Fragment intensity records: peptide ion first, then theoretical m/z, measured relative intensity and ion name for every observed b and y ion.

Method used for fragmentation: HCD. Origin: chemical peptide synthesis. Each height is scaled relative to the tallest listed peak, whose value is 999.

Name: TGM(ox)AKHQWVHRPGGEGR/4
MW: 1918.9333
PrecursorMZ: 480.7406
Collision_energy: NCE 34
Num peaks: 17
159.076 260 b2
175.119 92 y1
232.140 279 y2
289.151 87 y8 3+
364.694 147 y7 2+
433.223 900 y8 2+
472.573 481 y12 3+
482.757 999 y9 2+
515.271 221 y13 3+
538.950 435 y14 3+
572.279 491 y6
575.797 974 y10 2+
587.962 358 y15 3+
606.969 445 y16 3+
639.826 603 y11 2+
708.356 726 y12 2+
772.403 104 y13 2+

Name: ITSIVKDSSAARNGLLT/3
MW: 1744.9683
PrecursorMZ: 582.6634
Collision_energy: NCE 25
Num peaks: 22
120.066 486 y1
215.139 247 b2
233.150 167 y2
302.171 23 b3
415.255 33 b4
422.742 6 b8 2+
451.756 9 y9 2+
514.324 39 b5
615.346 24 b12 2+
616.833 25 y12 2+
666.367 56 y13 2+
672.367 16 b13 2+
700.878 213 b14 2+
722.910 26 y14 2+
744.436 51 y7
757.420 999 b15 2+
766.426 480 y15 2+
813.962 659 b16 2+
815.473 18 y8
816.949 191 y16 2+
989.537 9 y10
1104.564 13 y11

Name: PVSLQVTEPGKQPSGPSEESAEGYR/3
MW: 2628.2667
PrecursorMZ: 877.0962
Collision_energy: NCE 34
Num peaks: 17
175.119 372 y1
197.128 317 b2
284.160 332 b3
395.204 192 y3
525.303 177 b5
595.283 76 y5
624.372 79 b6
682.315 119 y6
683.299 84 y13 2+
811.358 170 y7
811.376 170 y15 2+
888.413 402 y17 2+
940.401 90 y8
1124.485 154 y10
1181.507 186 y11
1365.592 999 y13
1493.650 131 y14

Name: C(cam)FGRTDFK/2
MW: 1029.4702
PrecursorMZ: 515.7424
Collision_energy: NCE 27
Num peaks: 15
147.113 149 y1
294.181 735 y2
308.106 20 b2
369.155 20 b6 2+
409.208 35 y3
435.727 8 y7 2+
442.690 18 b7 2+
510.256 14 y4
521.229 13 b4
622.277 9 b5
666.357 7 y5
723.378 98 y6
737.304 999 b6
870.447 23 y7
884.372 135 b7

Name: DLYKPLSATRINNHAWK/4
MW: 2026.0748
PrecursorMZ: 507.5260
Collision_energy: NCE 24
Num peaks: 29
147.113 40 y1
219.115 56 y5 3+
229.118 194 b2
257.130 53 y6 3+
271.148 19 y4 2+
333.192 24 y2
392.182 19 b3
433.230 58 y11 3+
496.272 49 b13 3+
503.276 999 y13 3+
520.277 20 b4
541.288 13 y4
541.958 53 b14 3+
545.974 148 y14 3+
565.637 32 b15 3+
570.307 53 y9 2+
573.319 17 b10 2+
600.329 811 y15 3+
617.329 25 b5
627.664 39 b16 3+
638.023 37 y16 3+
649.342 262 y11 2+
655.331 13 y5
686.883 12 b12 2+
705.884 29 y12 2+
730.413 12 b6
743.904 32 b13 2+
754.410 552 y13 2+
1694.897 12 b15

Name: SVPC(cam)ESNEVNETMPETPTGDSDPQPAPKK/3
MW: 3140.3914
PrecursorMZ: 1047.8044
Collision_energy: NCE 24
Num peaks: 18
187.108 201 b2
372.261 135 y3
383.235 444 y7 2+
484.264 50 y9 2+
540.350 186 y5
573.234 101 b5
669.338 419 y13 2+
719.862 196 y14 2+
765.462 497 y7
832.910 999 y16 2+
1070.497 153 y20 2+
1120.031 99 y21 2+
1241.574 50 y23 2+
1285.090 81 y24 2+
1337.670 278 y13
1349.611 61 y25 2+
1477.593 44 b13
1664.813 162 y16

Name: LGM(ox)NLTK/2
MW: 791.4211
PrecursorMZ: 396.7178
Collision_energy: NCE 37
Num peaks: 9
147.113 530 y1
171.113 227 b2
248.160 999 y2
318.148 93 b3
361.245 391 y3
432.191 263 b4
475.287 427 y4
622.323 98 y5
679.344 609 y6

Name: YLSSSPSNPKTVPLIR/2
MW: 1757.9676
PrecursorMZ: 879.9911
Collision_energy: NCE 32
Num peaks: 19
175.119 251 y1
277.155 307 b2
364.187 132 b3
498.340 554 y4
538.251 38 b5
597.408 164 y5
611.369 763 y11 2+
654.885 301 y12 2+
741.917 599 y14 2+
798.459 201 y15 2+
826.551 122 y7
923.604 999 y8
1037.647 121 y9
1124.679 101 y10
1221.731 942 y11
1261.642 75 b12
1308.763 189 y12
1395.795 201 y13
1482.828 348 y14

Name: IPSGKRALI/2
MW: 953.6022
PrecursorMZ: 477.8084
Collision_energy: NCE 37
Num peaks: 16
132.102 29 y1
211.144 34 b2
245.186 8 y2
298.176 5 b3
329.224 16 y6 2+
355.719 86 b7 2+
372.740 121 y7 2+
412.261 50 b8 2+
421.266 625 y8 2+
472.324 38 y4
600.419 35 y5
657.441 287 y6
710.431 45 b7
744.473 999 y7
823.515 20 b8
841.525 419 y8

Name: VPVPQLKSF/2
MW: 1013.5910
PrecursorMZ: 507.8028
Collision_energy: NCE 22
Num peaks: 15
166.086 112 y1
197.128 349 b2
253.118 180 y2
296.197 406 b3
360.208 139 y6 2+
381.213 38 y3
409.742 175 y7 2+
425.263 71 b8 2+
458.269 558 y8 2+
634.392 48 b6
719.409 999 y6
762.487 154 b7
818.477 162 y7
849.519 29 b8
915.530 79 y8

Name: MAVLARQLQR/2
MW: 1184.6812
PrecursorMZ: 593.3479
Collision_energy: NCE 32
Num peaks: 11
175.119 999 y1
203.085 889 b2
302.153 627 b3
416.262 71 y3
492.309 105 y8 2+
544.320 228 y4
642.376 240 b6
770.434 85 b7
883.518 223 b8
884.542 93 y7
1011.577 695 b9

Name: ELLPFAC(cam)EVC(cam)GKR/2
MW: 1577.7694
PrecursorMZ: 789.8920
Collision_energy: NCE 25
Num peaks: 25
175.119 21 y1
243.134 205 b2
356.218 49 b3
360.235 12 y3
453.271 6 b4
454.707 2 y7 2+
490.226 11 y8 2+
520.266 18 y4
563.760 11 y9 2+
600.339 3 b5
612.287 999 y10 2+
619.334 18 y5
668.829 231 y11 2+
671.376 11 b6
725.371 16 y12 2+
748.377 14 y6
831.407 4 b7
908.408 72 y7
960.450 4 b8
979.445 61 y8
1059.518 4 b9
1126.513 34 y9
1223.566 351 y10
1336.650 13 y11
1404.665 3 b12